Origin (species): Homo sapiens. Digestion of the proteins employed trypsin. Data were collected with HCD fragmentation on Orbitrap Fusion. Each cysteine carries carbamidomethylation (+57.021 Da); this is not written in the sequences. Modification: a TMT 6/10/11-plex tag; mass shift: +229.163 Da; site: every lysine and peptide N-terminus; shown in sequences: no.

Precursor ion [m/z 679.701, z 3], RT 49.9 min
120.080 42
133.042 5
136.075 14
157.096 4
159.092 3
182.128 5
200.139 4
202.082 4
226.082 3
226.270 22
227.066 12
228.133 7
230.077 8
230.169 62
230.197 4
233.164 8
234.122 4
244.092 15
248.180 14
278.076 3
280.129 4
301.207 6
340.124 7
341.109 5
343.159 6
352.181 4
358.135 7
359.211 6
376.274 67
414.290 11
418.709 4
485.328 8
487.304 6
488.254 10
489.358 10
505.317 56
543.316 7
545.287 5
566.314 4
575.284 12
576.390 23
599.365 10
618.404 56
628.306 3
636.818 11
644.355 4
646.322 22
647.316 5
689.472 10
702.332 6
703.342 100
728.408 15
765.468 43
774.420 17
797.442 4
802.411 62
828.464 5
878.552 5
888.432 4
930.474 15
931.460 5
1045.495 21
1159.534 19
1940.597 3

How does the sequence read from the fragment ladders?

A precursor at m/z 679.701 with charge 3+ means a neutral mass of 2036.081 Da.

y ladder from the C-terminus, baseline water + proton = 19.018:
y1 376.274: +357.256 = K(+229.16)
y2 505.317: +129.043 = E
y3 618.404: +113.087 = L/I
y4 765.468: +147.064 = F
y5 878.552: +113.084 = L/I
How far from the last y ion to MH+? 1158.54 = a gap (residues unknown)

Stepping through the b ions from the N-terminus, beginning from a proton (1.007):
b1 359.211: +358.204 = E with the terminal +229.16
b2 488.254: +129.043 = E
b3 575.284: +87.030 = S
b4 646.322: +71.038 = A
b5 703.342: +57.020 = G
b6 802.411: +99.069 = V
b7 930.474: +128.063 = Q
b8 1045.495: +115.021 = D
b9 1159.534: +114.039 = N

The sequence assigned to this spectrum is EESAGVQDNLFLEK, and its computed mass is 2036.083 Da. The ladders do not distinguish L from I.

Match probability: 0.99
Annotated peaks: 120.080 = F immonium, 157.096 = internal GV, 200.139 = internal VQ-CO, 202.082 = internal DN-CO, 228.133 = internal VQ, 230.077 = internal DN, 230.169 = whole tag, 244.092 = internal QD, 343.159 = internal VQD, 358.135 = internal QDN, 359.211 = b1, 376.274 = y1, 487.304 = y2-H2O, 488.254 = b2, 505.317 = y2, 575.284 = b3, 618.404 = y3, 628.306 = b4-H2O, 646.322 = b4, 703.342 = b5, 765.468 = y4, 774.420 = a6, 802.411 = b6, 878.552 = y5, 930.474 = b7, 1045.495 = b8, 1159.534 = b9